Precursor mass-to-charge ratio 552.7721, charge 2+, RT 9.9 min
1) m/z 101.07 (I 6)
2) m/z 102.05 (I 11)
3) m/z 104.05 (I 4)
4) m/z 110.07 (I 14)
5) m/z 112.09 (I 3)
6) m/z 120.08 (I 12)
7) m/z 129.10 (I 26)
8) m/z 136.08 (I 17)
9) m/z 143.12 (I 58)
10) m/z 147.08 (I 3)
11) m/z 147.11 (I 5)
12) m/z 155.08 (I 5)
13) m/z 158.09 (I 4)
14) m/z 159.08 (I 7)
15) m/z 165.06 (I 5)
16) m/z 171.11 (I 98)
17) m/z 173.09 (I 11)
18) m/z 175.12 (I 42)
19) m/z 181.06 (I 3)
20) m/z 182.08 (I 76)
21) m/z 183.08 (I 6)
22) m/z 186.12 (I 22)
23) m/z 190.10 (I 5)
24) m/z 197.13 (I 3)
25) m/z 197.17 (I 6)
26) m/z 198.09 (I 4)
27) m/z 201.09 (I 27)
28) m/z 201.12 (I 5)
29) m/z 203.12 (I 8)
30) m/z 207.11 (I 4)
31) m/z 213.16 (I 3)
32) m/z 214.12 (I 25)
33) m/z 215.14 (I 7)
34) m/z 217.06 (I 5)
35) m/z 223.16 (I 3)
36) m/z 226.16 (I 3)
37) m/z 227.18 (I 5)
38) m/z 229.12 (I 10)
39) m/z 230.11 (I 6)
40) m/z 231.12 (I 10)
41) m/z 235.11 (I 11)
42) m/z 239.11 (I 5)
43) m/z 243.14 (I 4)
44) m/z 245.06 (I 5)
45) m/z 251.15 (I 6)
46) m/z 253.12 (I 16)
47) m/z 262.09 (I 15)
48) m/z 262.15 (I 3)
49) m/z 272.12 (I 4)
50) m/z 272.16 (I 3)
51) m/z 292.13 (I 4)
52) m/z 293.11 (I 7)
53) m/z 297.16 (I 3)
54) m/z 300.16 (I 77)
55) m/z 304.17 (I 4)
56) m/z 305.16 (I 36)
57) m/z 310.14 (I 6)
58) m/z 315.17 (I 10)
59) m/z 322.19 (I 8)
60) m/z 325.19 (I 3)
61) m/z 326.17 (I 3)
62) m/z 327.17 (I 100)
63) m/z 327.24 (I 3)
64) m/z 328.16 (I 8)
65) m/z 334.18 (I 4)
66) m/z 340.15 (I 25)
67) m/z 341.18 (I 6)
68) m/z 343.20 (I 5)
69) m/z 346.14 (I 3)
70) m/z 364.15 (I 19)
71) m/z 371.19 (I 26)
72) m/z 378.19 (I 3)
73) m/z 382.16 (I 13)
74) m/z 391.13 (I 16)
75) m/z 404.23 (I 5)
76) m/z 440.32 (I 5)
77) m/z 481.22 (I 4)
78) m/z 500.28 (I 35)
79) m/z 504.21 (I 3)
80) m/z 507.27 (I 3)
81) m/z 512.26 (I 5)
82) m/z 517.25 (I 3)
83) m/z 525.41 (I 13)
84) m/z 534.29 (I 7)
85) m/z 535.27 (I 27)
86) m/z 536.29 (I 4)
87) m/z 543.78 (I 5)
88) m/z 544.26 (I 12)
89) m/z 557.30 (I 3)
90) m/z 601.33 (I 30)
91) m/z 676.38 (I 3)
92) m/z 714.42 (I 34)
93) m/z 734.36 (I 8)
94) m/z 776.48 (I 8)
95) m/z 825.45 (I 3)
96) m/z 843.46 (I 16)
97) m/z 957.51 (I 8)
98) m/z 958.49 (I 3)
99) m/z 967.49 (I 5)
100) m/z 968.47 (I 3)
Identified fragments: 175.12 [y(1)], 500.28 [y(4)], 714.42 [y(6)], 601.33 [y(5)], 391.13 [b(3)], 843.46 [y(7)], 262.09 [b(2)], 544.26 [prec-NH3²⁺], 102.05 [Imm-E], 957.51 [y(8)], 245.06 [b(2)-NH3], 158.09 [y(1)-NH3], 198.09 [b(2)-CH4SO], 104.05 [Imm-M], 825.45 [y(7)-H2O], 112.09 [Imm-R-NH3], 504.21 [b(4)]
Sequence: M[Oxidation]NELTPVER
Chance of being right: 0.99
Chemical formula: C45H77N13O17S | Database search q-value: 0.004 | Order not fixed by the main ion series: P6-E8

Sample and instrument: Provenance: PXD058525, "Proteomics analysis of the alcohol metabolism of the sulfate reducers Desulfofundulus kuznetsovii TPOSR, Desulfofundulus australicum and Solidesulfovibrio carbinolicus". Sample details: organism: Desulfofundulus kuznetsovii; strain: TPOSR; material: cells; genotype: wild type; treatment: electron donor: lactate (control); dose: 20 mM; time: mid-exponential phase; setting: 55 °C. The protease used was trypsin. Mass spectrometer: Orbitrap Exploris 480. Fragmentation method: HCD.